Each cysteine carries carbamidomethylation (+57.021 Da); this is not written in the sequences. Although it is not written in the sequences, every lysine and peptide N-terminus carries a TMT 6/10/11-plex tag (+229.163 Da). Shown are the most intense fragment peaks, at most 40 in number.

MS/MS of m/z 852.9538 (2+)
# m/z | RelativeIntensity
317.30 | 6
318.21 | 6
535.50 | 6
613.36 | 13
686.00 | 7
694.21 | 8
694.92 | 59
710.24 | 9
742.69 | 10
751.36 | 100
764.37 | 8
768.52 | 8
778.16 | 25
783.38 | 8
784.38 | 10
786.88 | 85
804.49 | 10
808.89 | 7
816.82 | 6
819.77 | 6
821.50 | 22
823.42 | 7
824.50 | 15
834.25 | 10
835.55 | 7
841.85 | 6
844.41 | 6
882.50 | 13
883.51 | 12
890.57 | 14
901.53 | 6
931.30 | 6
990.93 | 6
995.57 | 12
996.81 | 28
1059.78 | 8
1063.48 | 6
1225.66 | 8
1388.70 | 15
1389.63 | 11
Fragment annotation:
- y3, 318.21
- y6, 710.24
- y7, 823.42
- y13, 1388.70
- b1, 317.30
- b6, 783.38
- b7, 882.50
- b8, 995.57
- y13 iso1, 1389.63
Sequence: SPAGLQVLNDYLAD
Posterior probability: 0.90
Chemical formula: C73[13C]4H122N17[15N]O25; Calculated mass: 1703.8933 Da; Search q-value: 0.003; Species: Homo sapiens; Peptide ends: one end was not made by the enzyme; Order taken from the database: P2-Q6, N9-Y11, L12-D14

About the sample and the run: Species: Homo sapiens. Sample details: fraction: 17. Peptides were generated by digestion with trypsin. Fragment spectra were generated by CID and measured on Orbitrap Fusion Lumos. Low-resolution MS/MS; allow 0.5 m/z on fragment masses.